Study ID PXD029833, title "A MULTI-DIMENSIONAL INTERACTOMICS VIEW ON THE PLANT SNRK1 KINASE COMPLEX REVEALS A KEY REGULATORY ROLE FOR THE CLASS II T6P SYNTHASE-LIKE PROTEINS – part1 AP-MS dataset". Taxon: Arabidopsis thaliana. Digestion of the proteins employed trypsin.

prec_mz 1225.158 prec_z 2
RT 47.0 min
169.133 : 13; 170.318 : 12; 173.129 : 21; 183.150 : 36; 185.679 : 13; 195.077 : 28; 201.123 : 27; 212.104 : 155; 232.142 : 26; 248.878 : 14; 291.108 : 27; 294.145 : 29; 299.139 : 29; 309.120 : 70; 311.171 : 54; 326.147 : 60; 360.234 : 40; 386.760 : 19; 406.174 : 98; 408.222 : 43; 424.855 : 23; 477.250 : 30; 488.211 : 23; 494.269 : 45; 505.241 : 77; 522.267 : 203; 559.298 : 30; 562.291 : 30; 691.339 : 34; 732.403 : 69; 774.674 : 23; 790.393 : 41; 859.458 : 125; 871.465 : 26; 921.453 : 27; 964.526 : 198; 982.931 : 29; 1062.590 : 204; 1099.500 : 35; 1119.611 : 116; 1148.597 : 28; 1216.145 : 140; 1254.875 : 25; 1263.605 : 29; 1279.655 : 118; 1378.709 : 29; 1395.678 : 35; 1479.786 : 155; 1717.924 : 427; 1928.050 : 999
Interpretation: NPNPVPIPLIDVNYLVESDGRK
Estimated confidence: 0.90
Calculated monoisotopic mass: 2448.3013 Da
Matched intensity: 80%
Backbone bonds with an ion: 8 of 21
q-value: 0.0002
Measured neutral mass: 2448.301 Da
Stretches of unproven order: N1-P2, P4-V5, P6-I7, P8-D11, V12-V16, S18-D19, G20-K22
Annotation:
1928.050	y17
1717.924	y15
1062.590	y19 2+
522.267	b5
964.526	y17 2+
212.104	b2
1216.145	parent-H2O 2+
859.458	y15 2+
1279.655	y11
1119.611	y20 2+
406.174	b4-NH3
505.241	b5-NH3
309.120	b3-NH3
732.403	b7
326.147	b3
311.171	internal NPV
494.269	a5
408.222	internal PNPV
360.234	y3
691.339	y6
562.291	y5
195.077	b2-NH3